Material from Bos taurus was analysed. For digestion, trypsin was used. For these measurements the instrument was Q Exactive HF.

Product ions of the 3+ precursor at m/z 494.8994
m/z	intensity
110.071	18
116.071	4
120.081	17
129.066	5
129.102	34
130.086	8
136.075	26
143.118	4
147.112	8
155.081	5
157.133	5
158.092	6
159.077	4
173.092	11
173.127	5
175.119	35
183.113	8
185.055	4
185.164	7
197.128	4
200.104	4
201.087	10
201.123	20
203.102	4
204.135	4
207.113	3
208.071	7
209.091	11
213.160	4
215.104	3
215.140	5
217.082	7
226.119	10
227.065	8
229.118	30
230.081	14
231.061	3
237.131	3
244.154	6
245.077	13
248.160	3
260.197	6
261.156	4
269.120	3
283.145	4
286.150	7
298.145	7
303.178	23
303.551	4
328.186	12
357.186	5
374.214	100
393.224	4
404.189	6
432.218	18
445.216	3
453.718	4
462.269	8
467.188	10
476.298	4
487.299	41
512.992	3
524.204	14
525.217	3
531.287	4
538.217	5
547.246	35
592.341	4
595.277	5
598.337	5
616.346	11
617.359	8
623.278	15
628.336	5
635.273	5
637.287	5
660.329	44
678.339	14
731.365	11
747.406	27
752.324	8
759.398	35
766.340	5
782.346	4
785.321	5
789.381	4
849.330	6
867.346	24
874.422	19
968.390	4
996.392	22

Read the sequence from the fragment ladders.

Charge 3+ and m/z 494.8994 put the neutral mass of the precursor at 1481.676 Da.

y series, read from the C-terminus, starting from water plus a proton (19.018):
y1 175.119: +156.101 = R
y2 303.178: +128.059 = Q
y3 374.214: +71.036 = A
y4 487.299: +113.085 = L/I
y5 616.346: +129.047 = E
y6 731.365: +115.019 = D
Going from the last y ion to the whole peptide (MH+): 751.32 = a stretch that the mass alone does not identify

Take a proton (1.007) as the start and read the b series from the N-terminus:
b2 231.061: +230.054 = a mass that would fit D + D
b4 467.188: +236.127 = a gap (could be H + V, in either order)
b5 524.204: +57.016 = G
b6 623.278: +99.074 = V
b7 752.324: +129.046 = E
b8 867.346: +115.022 = D
b9 996.392: +129.046 = E

These steps get as far as [gap 230.054][gap 236.127]GVEDELAQR, leaving the gaps open. I and L are not distinguished.

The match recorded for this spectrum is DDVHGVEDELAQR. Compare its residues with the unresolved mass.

230.054 = DD (calculated 230.054)
236.127 = VH (calculated 236.127)
Peptide mass: 1481.675 Da (calculated).

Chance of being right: 0.99
Matched peaks:
* 110.071 = Imm-H
* 158.092 = y1-NH3+
* 175.119 = y1+
* 231.061 = b2+
* 244.154 = y4++
* 286.150 = y2-NH3+
* 303.178 = y2+
* 357.186 = y3-NH3+
* 374.214 = y3+
* 393.224 = int. VHGV
* 467.188 = b4+
* 487.299 = y4+
* 524.204 = b5+
* 598.337 = y5-H2O+
* 616.346 = y5+
* 623.278 = b6+
* 731.365 = y6+
* 752.324 = b7+
* 849.330 = b8-H2O+
* 867.346 = b8+
* 968.390 = a9+
* 996.392 = b9+
Probable second peptide in the scan: LDVLDQER, 2+, precursor 494.26. Ions: b2+ 229.118, b3+ 328.186, y3+ 432.218, y4+ 547.246, y5+ 660.329, y6+ 759.398, y7+ 874.422